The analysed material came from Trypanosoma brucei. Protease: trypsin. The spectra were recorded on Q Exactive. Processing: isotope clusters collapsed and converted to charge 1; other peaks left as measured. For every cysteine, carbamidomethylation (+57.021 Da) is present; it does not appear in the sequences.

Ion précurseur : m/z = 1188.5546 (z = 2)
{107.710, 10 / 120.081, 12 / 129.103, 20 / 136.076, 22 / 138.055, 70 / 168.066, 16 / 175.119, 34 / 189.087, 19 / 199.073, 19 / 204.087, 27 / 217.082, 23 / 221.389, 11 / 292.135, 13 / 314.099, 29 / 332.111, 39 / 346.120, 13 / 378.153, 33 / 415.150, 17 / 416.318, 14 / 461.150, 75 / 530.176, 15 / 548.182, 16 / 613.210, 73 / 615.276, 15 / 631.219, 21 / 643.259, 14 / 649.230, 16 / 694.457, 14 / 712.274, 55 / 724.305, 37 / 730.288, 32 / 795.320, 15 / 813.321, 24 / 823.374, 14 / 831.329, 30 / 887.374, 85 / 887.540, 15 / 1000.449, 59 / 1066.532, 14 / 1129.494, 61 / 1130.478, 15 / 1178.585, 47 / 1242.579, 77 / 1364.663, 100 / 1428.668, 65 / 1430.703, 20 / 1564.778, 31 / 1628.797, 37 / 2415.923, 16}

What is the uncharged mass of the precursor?
It is 2375.095 Da, since (m/z − 1.00728) × 2 gives that value.

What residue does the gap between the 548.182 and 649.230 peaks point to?
The step is 101.048; threonine (T) has residue mass 101.048 and matches it.

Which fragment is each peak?
175.119 → y1 +R
724.305 → y5
887.374 → y6 +Y
1000.449 → y7 +I
1129.494 → y8 +E
1242.579 → y9 +L
1428.668 → y11 +SV
1628.797 → y13 +TV
217.082 → b2 +DT
332.111 → b3 +D
461.150 → b4 +E
548.182 → b5 +S
649.230 → b6 +T
823.374 → y6-CH4SO
1178.585 → y9-CH4SO
199.073 → b2-H2O
314.099 → b3-H2O
530.176 → b5-H2O
631.219 → b6-H2O
730.288 → b7-H2O
831.329 → b8-H2O
189.087 → a2
136.076 → imm(Y)

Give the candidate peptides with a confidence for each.
DTDESTVTVSVLEIYCEM[+15.9949]IR [99%]

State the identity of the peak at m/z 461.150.
The peak at m/z 461.150 is assigned to b4, which represents the first 4 residues (DTDE), charge 1+.